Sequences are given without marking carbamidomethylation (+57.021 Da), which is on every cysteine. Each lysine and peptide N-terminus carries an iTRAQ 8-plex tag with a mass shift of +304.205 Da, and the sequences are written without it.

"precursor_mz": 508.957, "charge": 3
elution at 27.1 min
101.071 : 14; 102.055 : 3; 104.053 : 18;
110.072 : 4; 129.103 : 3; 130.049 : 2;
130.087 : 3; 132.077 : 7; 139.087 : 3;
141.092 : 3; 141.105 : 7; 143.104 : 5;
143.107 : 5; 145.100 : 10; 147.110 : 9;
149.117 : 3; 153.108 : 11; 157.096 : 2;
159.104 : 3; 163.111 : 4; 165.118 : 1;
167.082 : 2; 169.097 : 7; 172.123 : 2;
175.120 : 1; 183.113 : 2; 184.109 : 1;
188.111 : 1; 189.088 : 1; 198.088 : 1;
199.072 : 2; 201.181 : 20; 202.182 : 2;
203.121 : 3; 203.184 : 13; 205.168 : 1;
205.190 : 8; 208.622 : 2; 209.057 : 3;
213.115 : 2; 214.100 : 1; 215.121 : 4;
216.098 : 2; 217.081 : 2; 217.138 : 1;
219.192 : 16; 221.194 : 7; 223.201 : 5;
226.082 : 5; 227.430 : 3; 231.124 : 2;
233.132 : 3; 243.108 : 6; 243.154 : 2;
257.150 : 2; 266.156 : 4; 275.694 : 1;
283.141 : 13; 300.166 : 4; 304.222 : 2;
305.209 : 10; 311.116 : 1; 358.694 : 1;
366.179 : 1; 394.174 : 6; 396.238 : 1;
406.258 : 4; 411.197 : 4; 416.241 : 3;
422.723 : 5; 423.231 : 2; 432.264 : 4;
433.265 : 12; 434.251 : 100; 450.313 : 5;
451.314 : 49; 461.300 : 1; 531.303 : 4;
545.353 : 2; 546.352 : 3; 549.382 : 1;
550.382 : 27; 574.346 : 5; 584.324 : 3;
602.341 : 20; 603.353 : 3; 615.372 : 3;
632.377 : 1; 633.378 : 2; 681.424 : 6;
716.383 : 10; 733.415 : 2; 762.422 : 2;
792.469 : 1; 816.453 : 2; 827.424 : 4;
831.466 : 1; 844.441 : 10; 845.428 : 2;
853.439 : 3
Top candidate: EPANQMVK
Estimated probability: 99%
Not ruled out: nothing close
Modifications: only the fixed ones | Bond coverage: 7 of 7 | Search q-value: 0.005
Labelled peaks: imm(Q) at 101.071, imm(E) at 102.055, imm(M) at 104.053, internal PA at 169.097, internal NQ at 243.108, y2²⁺ at 275.694, intact tag at 305.209, a1 at 406.258, internal PANQ at 411.197, b1 at 434.251, y1 at 451.314, b2 at 531.303, y2 at 550.382, a3 at 574.346, b3-H2O at 584.324, b3 at 602.341, y3 at 681.424, b4 at 716.383, b5 at 844.441

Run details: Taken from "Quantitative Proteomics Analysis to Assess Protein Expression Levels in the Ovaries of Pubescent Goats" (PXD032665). Source organism: Capra hircus. Proteolysis: trypsin. MS used: Q Exactive HF.